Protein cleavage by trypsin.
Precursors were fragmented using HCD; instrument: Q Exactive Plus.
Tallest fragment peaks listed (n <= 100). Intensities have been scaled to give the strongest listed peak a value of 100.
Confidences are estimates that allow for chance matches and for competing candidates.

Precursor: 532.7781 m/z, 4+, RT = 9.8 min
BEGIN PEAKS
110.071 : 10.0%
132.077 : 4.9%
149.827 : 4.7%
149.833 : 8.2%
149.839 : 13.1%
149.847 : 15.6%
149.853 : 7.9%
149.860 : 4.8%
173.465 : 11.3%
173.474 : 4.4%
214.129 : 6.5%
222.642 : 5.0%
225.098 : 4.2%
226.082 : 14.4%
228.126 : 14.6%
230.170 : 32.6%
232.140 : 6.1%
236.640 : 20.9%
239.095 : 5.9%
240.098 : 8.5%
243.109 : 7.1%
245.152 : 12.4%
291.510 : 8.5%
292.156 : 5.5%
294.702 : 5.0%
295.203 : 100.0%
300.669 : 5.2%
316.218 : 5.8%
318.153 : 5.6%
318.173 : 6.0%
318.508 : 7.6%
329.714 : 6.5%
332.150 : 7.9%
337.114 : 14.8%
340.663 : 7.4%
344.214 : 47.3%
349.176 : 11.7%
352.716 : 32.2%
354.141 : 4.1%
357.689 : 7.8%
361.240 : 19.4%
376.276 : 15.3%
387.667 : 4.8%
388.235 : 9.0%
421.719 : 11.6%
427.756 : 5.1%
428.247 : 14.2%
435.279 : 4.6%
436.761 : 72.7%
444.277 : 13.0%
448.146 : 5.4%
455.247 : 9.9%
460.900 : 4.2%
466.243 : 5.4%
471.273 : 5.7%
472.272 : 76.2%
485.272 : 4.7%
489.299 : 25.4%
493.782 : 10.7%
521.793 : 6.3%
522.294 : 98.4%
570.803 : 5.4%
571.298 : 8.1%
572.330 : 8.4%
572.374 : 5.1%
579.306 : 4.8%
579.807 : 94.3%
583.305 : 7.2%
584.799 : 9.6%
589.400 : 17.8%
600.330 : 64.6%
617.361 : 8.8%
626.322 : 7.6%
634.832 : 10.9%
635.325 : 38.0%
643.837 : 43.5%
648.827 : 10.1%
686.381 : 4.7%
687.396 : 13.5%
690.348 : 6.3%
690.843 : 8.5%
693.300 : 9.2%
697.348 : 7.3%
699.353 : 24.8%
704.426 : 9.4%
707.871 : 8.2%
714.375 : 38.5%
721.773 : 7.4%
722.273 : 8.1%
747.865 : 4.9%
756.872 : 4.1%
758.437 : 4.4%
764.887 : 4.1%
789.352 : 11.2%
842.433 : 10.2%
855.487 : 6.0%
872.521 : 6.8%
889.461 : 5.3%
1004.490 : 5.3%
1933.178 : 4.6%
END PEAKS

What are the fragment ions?
376.276: y_1 +K(tmt) | 589.400: y_3 +GR | 295.203: y_3(2+) | 704.426: y_4 +N(deam) | 352.716: y_4(2+) | 388.235: y_5(2+) +A | 872.521: y_6 +P | 436.761: y_6(2+) | 291.510: y_6(3+) | 493.782: y_7(2+) +N | 522.294: y_8(2+) +G | 579.807: y_9(2+) +D | 643.837: y_10(2+) +Q | 707.871: y_11(2+) +Q | 764.887: y_12(2+) +N | 344.214: b_1 +(tmt)-N | 472.272: b_2 +Q | 600.330: b_3 +Q | 714.375: b_4 +N | 842.433: b_5 +Q | 572.374: y_3-NH3 | 687.396: y_4-NH3 | 758.437: y_5-NH3 | 855.487: y_6-NH3 | 428.247: y_6-NH3(2+) | 485.272: y_7-NH3(2+) | 570.803: y_9-H2O(2+) | 571.298: y_9-NH3(2+) | 634.832: y_10-H2O(2+) | 635.325: y_10-NH3(2+) | 699.353: y_11-NH3(2+) | 455.247: b_2-NH3 | 583.305: b_3-NH3 | 697.348: b_4-NH3 | 316.218: a_1 | 444.277: a_2 | 686.381: a_4 | 214.129: internal GR | 243.109: internal QN | 230.170: whole tag

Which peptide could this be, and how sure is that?
(tmt)-NQQNQQDGNPAN(deam)GRK(tmt) (confidence 99%)